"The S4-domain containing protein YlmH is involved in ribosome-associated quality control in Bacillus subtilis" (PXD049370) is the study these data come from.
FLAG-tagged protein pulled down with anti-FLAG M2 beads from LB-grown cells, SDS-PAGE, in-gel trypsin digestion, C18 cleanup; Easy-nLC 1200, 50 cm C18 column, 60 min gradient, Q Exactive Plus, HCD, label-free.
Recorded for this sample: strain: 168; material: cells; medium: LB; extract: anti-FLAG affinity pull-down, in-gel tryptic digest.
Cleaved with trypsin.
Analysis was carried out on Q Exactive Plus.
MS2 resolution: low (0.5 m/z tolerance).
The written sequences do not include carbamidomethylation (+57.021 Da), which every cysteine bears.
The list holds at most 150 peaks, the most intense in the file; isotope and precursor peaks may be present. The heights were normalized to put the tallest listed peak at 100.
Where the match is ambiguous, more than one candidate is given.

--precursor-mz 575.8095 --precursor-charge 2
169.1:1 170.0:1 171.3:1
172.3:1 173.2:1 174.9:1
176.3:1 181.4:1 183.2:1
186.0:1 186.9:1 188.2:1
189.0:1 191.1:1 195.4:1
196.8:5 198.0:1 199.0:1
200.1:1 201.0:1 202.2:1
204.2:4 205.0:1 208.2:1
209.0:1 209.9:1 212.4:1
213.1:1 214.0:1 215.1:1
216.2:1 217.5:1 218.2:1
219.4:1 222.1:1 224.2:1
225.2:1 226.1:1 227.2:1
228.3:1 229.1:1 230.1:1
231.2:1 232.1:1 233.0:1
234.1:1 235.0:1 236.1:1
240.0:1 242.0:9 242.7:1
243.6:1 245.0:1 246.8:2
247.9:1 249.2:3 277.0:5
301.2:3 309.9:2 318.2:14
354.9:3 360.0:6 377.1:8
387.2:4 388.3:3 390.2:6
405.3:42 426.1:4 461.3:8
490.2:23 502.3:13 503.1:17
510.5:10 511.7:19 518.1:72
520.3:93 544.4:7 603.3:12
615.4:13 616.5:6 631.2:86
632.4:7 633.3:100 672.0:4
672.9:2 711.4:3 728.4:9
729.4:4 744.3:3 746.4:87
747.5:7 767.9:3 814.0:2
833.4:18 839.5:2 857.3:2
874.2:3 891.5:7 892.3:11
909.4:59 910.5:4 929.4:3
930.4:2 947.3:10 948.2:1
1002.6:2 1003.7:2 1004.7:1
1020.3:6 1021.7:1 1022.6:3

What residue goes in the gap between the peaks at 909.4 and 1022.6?
Delta = 113.2; match: leucine or isoleucine (L/I) (residue mass 113.1).

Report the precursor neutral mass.
1149.604 Da, the result of (m/z minus 1.00728) times 2.

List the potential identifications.
GAIYLLDSNGK - high, 99%

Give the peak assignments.
y6 633.3 | y5 520.3 | y7 746.4 | b6 631.2 | b5 518.1 | y8 909.4 | y4 or b4 405.3 | a5 490.2 | y9++ 511.7 | b8 833.4 | y3 318.2 | y6-H2O 615.4 | a6 603.3 | y8-NH3 892.3 | b9 947.3 | b7-H2O or y7-H2O 728.4 | b3 242.0 | a4 377.1 | y7 iso1 747.5 | y8-H2O 891.5 | b6 iso1 632.4 | y6-H2O iso1 616.5 | y8 iso1 910.5 | y2 204.2 | b9-H2O 929.4 | y3-NH3 301.2 | y9 1022.6 | b9 iso1 948.2